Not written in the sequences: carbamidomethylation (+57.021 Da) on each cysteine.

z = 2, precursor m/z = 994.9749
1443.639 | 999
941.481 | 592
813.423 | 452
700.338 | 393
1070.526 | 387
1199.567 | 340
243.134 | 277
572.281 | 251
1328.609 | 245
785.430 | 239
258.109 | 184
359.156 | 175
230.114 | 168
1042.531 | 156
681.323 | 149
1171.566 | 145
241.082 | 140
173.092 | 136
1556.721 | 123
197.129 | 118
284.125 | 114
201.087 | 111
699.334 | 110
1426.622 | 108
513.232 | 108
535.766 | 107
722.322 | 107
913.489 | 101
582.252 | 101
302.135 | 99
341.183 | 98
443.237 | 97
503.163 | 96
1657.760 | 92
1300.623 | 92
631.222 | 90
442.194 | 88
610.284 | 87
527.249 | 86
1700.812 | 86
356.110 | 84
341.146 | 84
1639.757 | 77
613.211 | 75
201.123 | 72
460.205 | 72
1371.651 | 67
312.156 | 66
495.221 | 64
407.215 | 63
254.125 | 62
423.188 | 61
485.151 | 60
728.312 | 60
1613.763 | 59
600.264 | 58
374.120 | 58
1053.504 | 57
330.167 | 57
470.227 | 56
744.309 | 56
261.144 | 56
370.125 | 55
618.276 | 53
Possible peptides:
1. NRTAEQLQEEEDLTAEL | 99%
Modifications: none
Theoretical neutral mass: 1987.9334 Da
Error: +0.9 ppm
Bonds covered: 12 of 16
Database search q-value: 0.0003
Explained peaks: 261.14 (y2) | 443.24 (b4) | 572.28 (b5) | 700.34 (b6) | 813.42 (b7) | 941.48 (b8) | 1070.53 (b9) | 535.77 (b9²⁺) | 1199.57 (b10) | 1328.61 (b11) | 1443.64 (b12) | 722.32 (b12²⁺) | 1556.72 (b13) | 1657.76 (b14) | 243.13 (y2-H2O) | 254.13 (b2-NH3) | 1053.50 (b9-NH3) | 527.25 (b9-NH3²⁺) | 1426.62 (b12-NH3) | 1639.76 (b14-H2O) | 785.43 (a7) | 913.49 (a8) | 1042.53 (a9) | 1171.57 (a10) | 1300.62 (a11) | 173.09 (int(TA)) | 201.09 (int(AE)) | 230.11 (int(EQ-CO)) | 258.11 (int(EQ)) | 284.13 (int(TAE-H2O)) | 302.14 (int(TAE)) | 312.16 (int(DLT-H2O)) | 330.17 (int(DLT)) | 356.11 (int(EED-H2O)) | 374.12 (int(EED)) | 503.16 (int(EEED))

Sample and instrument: Organism of origin: Caenorhabditis elegans. Recorded for this sample: strain: syp-4::ha(ie29); gfp::cosa-1(meIs8); genotype: HA-tagged SYP-4, GFP-tagged COSA-1; material: meiotic nuclei from germline; time: young adult (48 hours after L1); medium: peptone-enriched nematode growth medium with E. coli OP50; treatment: bait: anti-HA antibody (SYP-4::HA); extract: anti-HA immunoprecipitation, in-gel digestion. The proteins had been digested by chymotrypsin.